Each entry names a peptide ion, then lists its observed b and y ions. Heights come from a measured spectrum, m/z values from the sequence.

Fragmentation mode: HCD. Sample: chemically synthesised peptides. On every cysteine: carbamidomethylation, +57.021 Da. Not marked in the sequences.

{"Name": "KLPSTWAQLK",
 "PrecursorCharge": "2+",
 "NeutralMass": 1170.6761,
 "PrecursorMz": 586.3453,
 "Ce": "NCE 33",
 "peak_mz": [147.113, 242.186, 260.197, 388.255, 456.751, 459.293, 465.756, 522.298, 645.372, 746.420, 833.452, 912.494, 930.504, 1025.578, 1043.588],
 "intensity": [526, 1368, 421, 631, 211, 1158, 3684, 211, 1052, 1579, 2315, 631, 10000, 105, 842],
 "assignment": ["y1", "b2", "y2", "y3", "b8^2", "y4", "y8^2", "y9^2", "y5", "y6", "y7", "b8", "y8", "b9", "y9"]}

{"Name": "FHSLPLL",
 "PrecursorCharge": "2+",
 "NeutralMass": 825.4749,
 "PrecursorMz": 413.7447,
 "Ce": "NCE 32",
 "peak_mz": [132.102, 245.186, 285.135, 372.167, 485.251, 582.303, 695.388],
 "intensity": [10000, 1000, 8501, 5801, 8999, 1899, 900],
 "assignment": ["y1", "y2", "b2", "b3", "b4", "b5", "b6"]}

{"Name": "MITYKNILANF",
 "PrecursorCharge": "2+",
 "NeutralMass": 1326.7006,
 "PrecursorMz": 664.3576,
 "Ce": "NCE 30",
 "peak_mz": [166.086, 245.132, 280.129, 346.180, 351.166, 432.736, 464.250, 489.278, 509.243, 637.338, 691.377, 751.381, 819.472, 864.465, 977.549, 982.536, 1048.586, 1083.583, 1162.629, 1196.667],
 "intensity": [4600, 10000, 9399, 3799, 2700, 800, 500, 400, 900, 1300, 1000, 2800, 2200, 6699, 2900, 1100, 3501, 5698, 600, 400],
 "assignment": ["y1", "b2", "y2", "b3", "y3", "b7^2", "y4", "b8^2", "b4", "b5", "y6", "b6", "y7", "b7", "b8", "y8", "b9", "y9", "b10", "y10"]}

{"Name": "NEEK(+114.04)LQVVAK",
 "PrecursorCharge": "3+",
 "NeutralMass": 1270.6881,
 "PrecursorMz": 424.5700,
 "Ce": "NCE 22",
 "peak_mz": [147.113, 208.647, 218.150, 244.093, 272.676, 308.140, 317.218, 329.218, 364.682, 373.135, 416.287, 428.712, 450.287, 478.246, 514.809, 544.345, 579.330, 615.273, 657.429, 728.357, 856.416, 955.484],
 "intensity": [2100, 700, 3201, 3701, 800, 600, 5498, 400, 1600, 700, 10000, 1600, 1600, 300, 3201, 5898, 3601, 1100, 2300, 1100, 500, 300],
 "assignment": ["y1", "y4^2", "y2", "b2", "y5^2", "b4^2", "y3", "y6^2", "b5^2", "b3", "y4", "b6^2", "y7^2", "b7^2", "y8^2", "y5", "y9^2", "b4", "y6", "b5", "b6", "b7"]}

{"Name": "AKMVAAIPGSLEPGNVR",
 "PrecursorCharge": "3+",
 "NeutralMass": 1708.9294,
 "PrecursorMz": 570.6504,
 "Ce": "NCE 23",
 "peak_mz": [175.119, 200.139, 271.656, 274.187, 336.177, 343.207, 430.248, 445.252, 463.760, 501.285, 513.272, 520.302, 542.305, 569.814, 572.323, 584.823, 671.347, 685.407, 784.431, 839.481, 871.463, 926.513, 928.485, 1025.537, 1039.597, 1168.639],
 "intensity": [100, 200, 3501, 100, 200, 200, 300, 400, 400, 400, 8301, 500, 10000, 600, 1801, 1000, 2200, 5298, 500, 300, 300, 1000, 600, 800, 600, 800],
 "assignment": ["y1", "b2", "y5^2", "y2", "y6^2", "b7^2", "b4", "y4", "b10^2", "b5", "y10^2", "b11^2", "y5", "y11^2", "b6", "b12^2", "y6", "b7", "y7", "b9", "y8", "b10", "y9", "y10", "b11", "b12"]}

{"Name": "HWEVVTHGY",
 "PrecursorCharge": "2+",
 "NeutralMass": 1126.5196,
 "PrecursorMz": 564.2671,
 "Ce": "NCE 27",
 "peak_mz": [182.081, 239.108, 324.146, 376.162, 445.219, 453.188, 473.730, 477.209, 552.257, 576.278, 651.325, 675.346, 752.373, 804.389, 990.468],
 "intensity": [2059, 1177, 10000, 5884, 1765, 1471, 2059, 3235, 2059, 2059, 2354, 1765, 3235, 5000, 1765],
 "assignment": ["y1", "y4^2", "b2", "y3", "b7^2", "b3", "b8^2", "y4", "b4", "y5", "b5", "y6", "b6", "y7", "y8"]}

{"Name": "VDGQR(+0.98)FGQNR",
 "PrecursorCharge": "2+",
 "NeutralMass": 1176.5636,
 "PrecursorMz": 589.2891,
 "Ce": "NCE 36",
 "peak_mz": [175.119, 215.103, 311.159, 400.183, 417.220, 445.212, 474.242, 621.310, 761.358, 778.395, 889.416, 963.476, 1078.502],
 "intensity": [1200, 1600, 200, 400, 600, 100, 6099, 10000, 2500, 1200, 300, 600, 300],
 "assignment": ["y1", "b2", "y5^2", "b4", "y3", "b8^2", "y4", "y5", "b7", "y6", "b8", "y8", "y9"]}

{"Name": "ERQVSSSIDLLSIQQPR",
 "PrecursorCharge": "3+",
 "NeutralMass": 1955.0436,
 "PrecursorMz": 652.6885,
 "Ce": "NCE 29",
 "peak_mz": [175.119, 272.172, 364.706, 400.230, 421.248, 444.233, 501.746, 513.278, 528.289, 558.288, 600.310, 614.830, 641.373, 658.346, 687.342, 728.405, 774.374, 841.489, 842.947, 887.458, 954.573, 1002.485, 1069.600, 1115.569, 1228.653, 1315.685, 1428.769],
 "intensity": [600, 2200, 200, 1899, 200, 200, 1801, 700, 4600, 1100, 600, 300, 2800, 300, 400, 10000, 1600, 3201, 200, 600, 400, 5498, 900, 3201, 400, 300, 200],
 "assignment": ["y1", "y2", "y6^2", "y3", "y7^2", "b8^2", "b9^2", "b4", "y4", "b10^2", "b5", "b11^2", "y5", "b12^2", "b6", "y6", "b7", "y7", "b15^2", "b8", "y8", "b9", "y9", "b10", "b11", "b12", "b13"]}

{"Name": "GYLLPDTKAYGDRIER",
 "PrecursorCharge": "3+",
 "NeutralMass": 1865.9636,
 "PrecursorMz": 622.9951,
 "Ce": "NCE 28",
 "peak_mz": [175.119, 221.092, 334.176, 447.260, 573.347, 604.823, 662.336, 710.863, 767.405, 823.947],
 "intensity": [400, 1400, 3000, 200, 200, 1200, 400, 10000, 1899, 1200],
 "assignment": ["y1", "b2", "b3", "b4", "y4", "y10^2", "y11^2", "y12^2", "y13^2", "y14^2"]}

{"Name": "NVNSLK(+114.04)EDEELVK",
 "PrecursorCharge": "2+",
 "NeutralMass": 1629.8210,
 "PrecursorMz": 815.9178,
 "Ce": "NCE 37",
 "peak_mz": [147.113, 214.119, 246.181, 328.162, 359.265, 415.194, 488.308, 528.278, 552.283, 608.825, 617.350, 652.341, 732.377, 861.420, 1103.558, 1216.642, 1303.674, 1417.717],
 "intensity": [6099, 10000, 5000, 2300, 1700, 1500, 2400, 500, 1200, 600, 3201, 400, 4700, 8398, 6602, 2000, 2900, 2400],
 "assignment": ["y1", "b2", "y2", "b3", "y3", "b4", "y4", "b5", "y8^2", "y9^2", "y5", "y10^2", "y6", "y7", "y8", "y9", "y10", "y11"]}

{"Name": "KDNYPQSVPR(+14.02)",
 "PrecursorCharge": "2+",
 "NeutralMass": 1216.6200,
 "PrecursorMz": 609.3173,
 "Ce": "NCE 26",
 "peak_mz": [189.135, 244.129, 286.187, 349.203, 358.172, 385.256, 430.735, 472.288, 521.235, 545.270, 618.288, 697.399, 746.347, 833.379, 860.462, 932.447, 974.505, 1089.532],
 "intensity": [200, 1000, 1300, 500, 400, 300, 100, 500, 2100, 100, 100, 10000, 200, 100, 1100, 800, 1700, 3201],
 "assignment": ["y1", "b2", "y2", "y6^2", "b3", "y3", "y7^2", "y4", "b4", "y9^2", "b5", "y6", "b6", "b7", "y7", "b8", "y8", "y9"]}

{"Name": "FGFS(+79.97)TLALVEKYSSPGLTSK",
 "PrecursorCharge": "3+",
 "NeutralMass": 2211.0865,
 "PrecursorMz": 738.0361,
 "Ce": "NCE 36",
 "peak_mz": [147.113, 205.097, 234.145, 301.679, 335.193, 352.166, 448.277, 470.243, 505.298, 534.290, 602.351, 648.346, 689.383, 704.888, 740.406, 776.415, 796.948, 939.478, 1067.573, 1196.616, 1295.684, 1408.768, 1479.805],
 "intensity": [1500, 3401, 3301, 500, 4199, 600, 600, 1000, 900, 900, 10000, 800, 3899, 1000, 2000, 5898, 1200, 7202, 3601, 3899, 2500, 1300, 500],
 "assignment": ["y1", "b2", "y2", "y6^2", "y3", "b3", "y4", "y9^2", "y5", "y10^2", "y6", "y12^2", "y7", "y13^2", "y14^2", "y8", "y15^2", "y9", "y10", "y11", "y12", "y13", "y14"]}